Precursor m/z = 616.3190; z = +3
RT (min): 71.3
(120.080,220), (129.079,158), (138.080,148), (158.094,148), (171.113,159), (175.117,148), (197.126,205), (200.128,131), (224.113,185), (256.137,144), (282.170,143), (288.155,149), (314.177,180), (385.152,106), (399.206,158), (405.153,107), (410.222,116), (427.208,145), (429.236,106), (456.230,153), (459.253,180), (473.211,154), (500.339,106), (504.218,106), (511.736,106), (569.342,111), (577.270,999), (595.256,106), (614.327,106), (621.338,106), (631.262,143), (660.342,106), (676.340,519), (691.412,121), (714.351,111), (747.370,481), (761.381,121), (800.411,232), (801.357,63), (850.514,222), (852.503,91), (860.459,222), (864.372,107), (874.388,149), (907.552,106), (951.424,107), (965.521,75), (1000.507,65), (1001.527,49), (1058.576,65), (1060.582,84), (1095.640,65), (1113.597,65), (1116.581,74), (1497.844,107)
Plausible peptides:
1. QLADQGFGGILAVGNGSSR: 0.90
Chemical formula: C78H127N25O27; Calculated monoisotopic mass: 1845.9333 Da; Explained intensity: 33%; Backbone bonds with an ion: 6 of 18; Protein's organism: Corynebacterium glutamicum; Precursor neutral mass: 1845.935 Da; Order not shown by the fragments: Q1-G9, G14-S18
What each peak is: 577.270 [y_6], 676.340 [y_7], 747.370 [y_8], 860.459 [y_9], 120.080 [Imm-F], 874.388 [b_9], 158.094 [y_1-NH3], 175.117 [y_1]

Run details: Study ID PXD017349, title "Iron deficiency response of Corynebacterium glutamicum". The origin of the sample is Corynebacterium glutamicum ATCC 13032. Sample details: strain: ATCC 13032; genotype: wild type; material: cells; medium: glucose minimal medium; time: late exponential phase; treatment: regular iron; dose: 36 µM iron. The enzyme used for digestion was trypsin. Acquisition was done on TripleTOF 6600.